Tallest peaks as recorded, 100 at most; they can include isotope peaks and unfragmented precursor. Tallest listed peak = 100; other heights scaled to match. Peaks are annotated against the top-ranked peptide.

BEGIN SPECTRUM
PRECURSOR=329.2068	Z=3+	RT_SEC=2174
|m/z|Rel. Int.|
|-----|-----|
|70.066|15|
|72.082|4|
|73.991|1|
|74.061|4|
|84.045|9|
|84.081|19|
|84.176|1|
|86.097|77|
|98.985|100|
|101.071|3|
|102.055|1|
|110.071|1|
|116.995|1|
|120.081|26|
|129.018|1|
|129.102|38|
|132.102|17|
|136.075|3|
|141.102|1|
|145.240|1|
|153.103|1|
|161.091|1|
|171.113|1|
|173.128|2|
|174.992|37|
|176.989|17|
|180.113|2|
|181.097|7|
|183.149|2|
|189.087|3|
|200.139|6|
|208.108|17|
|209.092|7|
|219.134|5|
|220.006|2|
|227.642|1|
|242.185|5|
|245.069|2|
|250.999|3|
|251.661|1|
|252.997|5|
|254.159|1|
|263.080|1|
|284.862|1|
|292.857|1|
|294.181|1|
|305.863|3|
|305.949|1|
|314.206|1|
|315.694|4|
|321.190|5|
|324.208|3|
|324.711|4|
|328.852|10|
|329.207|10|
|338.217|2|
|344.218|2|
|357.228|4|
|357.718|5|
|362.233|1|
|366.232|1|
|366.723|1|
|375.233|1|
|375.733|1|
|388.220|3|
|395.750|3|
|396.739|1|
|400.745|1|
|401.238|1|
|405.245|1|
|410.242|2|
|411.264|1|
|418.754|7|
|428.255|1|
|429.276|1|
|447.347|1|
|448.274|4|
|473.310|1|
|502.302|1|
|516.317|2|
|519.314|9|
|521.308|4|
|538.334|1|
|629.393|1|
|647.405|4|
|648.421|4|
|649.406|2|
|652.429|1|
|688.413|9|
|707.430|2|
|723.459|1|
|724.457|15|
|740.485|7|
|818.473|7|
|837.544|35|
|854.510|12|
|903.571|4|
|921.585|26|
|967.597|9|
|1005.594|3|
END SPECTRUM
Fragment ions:
  132.102 y1
  219.134 y2
  448.274 y4
  519.314 y5
  647.405 y6
  324.208 y6(2+)
  429.276 y8(2+)
  538.334 b5
  854.510 b8
  629.393 y6-18
  315.694 y6-17(2+)
  208.108 b2-18
  209.092 b2-17
  321.190 b3-18
  521.308 b5-17
  648.421 b6-18
  649.406 b6-17
  324.711 b6-18(2+)
  375.233 b7-18(2+)
  375.733 b7-17(2+)
  418.754 b8-18(2+)
  101.071 a1
  329.207 parent(3+)
  388.220 int AKTS
  70.066 Imm-P
  74.061 Imm-T
  84.045 Imm-Q-17
  84.081 Imm-K-17
  86.097 Imm-L/I
First choice: QPLKAKTSL, 99%
Modifications: none | Elemental formula: C44H80N12O13 | Monoisotopic mass: 984.5968 Da | Matched intensity: 36% | Bonds covered: 6 of 8

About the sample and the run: The sample material stems from Homo sapiens. The sample: extract: MHC class I immunoprecipitated peptides. A protease was not used on the sample before the peptides were measured. The experiment used orbitrap as its mass spectrometer.